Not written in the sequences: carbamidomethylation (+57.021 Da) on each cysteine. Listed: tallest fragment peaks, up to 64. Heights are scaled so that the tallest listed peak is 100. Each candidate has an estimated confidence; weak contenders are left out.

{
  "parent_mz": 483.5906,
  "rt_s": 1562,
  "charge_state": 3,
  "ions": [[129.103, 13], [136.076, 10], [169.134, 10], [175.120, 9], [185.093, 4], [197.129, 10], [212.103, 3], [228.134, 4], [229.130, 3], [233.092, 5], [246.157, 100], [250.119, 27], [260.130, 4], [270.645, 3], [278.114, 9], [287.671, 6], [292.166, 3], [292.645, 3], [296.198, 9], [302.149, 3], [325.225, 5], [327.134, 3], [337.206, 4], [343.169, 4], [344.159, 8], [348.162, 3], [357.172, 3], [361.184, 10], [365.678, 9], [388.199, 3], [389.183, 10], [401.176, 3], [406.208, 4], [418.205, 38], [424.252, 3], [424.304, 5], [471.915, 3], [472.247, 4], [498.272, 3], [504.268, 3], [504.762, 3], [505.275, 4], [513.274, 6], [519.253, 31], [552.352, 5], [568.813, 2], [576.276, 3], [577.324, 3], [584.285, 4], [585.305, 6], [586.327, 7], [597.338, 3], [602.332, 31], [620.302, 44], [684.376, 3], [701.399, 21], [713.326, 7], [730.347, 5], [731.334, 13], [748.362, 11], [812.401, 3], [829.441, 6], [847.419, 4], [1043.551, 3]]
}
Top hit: NYKPVVQTTGN[+0.9840]AR
Reliability: 99%
Theoretical neutral mass: 1447.7419 Da; Precursor error: +5.5 ppm; Explained intensity: 80%; Cleavages seen: 10 of 12; Taxon: Homo sapiens; Precursor neutral mass: 1447.750 Da
Peak identities: y1 175.120, y2 246.157, y3 361.184, y4 418.205, y5 519.253, y5^2 260.130, y6 620.302, y7 748.362, y10 1043.551, y11^2 586.327, b2 278.114, b3 406.208, b5 602.332, b6 701.399, y2-NH3 229.130, y3-NH3 344.159, y4-NH3 401.176, y7-H2O 730.347, y7-NH3 731.334, y7-H2O^2 365.678, y10-H2O^2 513.274, y11-H2O^2 577.324, b3-H2O 388.199, b3-NH3 389.183, b5-NH3 585.305, b6-NH3 684.376, a2 250.119, internal PV-CO 169.134, internal PV 197.129, internal VQ 228.134, internal YK 292.166, internal PVV 296.198, internal KPV 325.225, imm(Y) 136.076

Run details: Sample organism: Homo sapiens. The protein sample was treated with trypsin for digestion. Which fragmentation method? HCD.